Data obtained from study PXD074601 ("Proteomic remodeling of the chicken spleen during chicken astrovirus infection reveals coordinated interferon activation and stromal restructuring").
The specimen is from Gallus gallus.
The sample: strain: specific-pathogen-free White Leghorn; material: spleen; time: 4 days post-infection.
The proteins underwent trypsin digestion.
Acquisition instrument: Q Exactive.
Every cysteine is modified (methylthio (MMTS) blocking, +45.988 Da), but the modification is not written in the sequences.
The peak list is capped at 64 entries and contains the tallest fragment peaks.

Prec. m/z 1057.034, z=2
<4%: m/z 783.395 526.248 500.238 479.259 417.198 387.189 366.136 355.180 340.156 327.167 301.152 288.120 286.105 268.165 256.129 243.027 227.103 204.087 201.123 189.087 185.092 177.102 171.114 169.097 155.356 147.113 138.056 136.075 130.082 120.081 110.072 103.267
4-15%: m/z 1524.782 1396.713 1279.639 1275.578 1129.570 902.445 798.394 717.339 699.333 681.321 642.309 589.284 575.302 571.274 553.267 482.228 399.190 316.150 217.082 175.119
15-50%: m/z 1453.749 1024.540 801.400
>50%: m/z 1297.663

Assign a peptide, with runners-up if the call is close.
SEVTTAAGVPAVQTPEGLEEK
Reliability: confident, 99%
Could also be: n/a

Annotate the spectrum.
y1 (147.113); int(PA) (169.097); int(AV) (171.114); a2 (189.087); int(VT) (201.123); b2 (217.082); int(PE) (227.103); int(VPA) (268.165); int(TAAG) (301.152); b3 (316.150); int(QTP) (327.167); y3-H2O (387.189); b4-H2O (399.190); b4 (417.198); b5-H2O (500.238); int(PEGLE) (526.248); b6-H2O (571.274); y5 (575.302); b6 (589.284); b7-H2O (642.309); b8-H2O (699.333); b8 (717.339); y7-H2O (783.395); b9-H2O (798.394); y7 (801.400); y8 (902.445); y10 (1129.570); y12-H2O (1279.639); y12 (1297.663); y13 (1396.713); y14 (1453.749); y15 (1524.782)

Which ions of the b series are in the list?
b2, b3, b4, b6 and b8.